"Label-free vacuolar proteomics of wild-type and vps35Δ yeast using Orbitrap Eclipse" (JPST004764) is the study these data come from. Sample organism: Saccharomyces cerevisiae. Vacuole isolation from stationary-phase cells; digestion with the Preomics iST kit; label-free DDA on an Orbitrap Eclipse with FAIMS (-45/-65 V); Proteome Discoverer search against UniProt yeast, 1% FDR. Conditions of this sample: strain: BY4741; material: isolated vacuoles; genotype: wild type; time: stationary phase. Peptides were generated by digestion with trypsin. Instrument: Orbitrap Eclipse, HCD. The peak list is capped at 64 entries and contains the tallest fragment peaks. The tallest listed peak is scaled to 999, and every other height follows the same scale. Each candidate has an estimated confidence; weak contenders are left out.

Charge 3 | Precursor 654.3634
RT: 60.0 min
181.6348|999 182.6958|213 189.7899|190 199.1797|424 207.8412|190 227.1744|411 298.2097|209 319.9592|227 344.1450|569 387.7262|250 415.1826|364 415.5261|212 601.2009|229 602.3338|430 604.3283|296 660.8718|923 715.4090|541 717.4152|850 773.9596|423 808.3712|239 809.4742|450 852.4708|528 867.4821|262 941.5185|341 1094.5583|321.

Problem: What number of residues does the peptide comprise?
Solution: It contains 17 residues.

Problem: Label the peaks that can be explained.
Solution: 715.4090 is y6, 852.4708 is y7, 604.3283 is y10++, 660.8718 is y11++, 717.4152 is y12++, 773.9596 is y13++, 809.4742 is y14++, 344.1450 is b3, 415.1826 is b4, 199.1797 is internal-IL-CO, 227.1744 is internal-IL, 298.2097 is internal-IAI

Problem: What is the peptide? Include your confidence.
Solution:
- DDIAILLINQHIAENIR (99%)

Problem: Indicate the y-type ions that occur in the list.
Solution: y6, y7, y10, y11, y12, y13 and y14.

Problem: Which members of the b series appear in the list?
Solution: b3 and b4.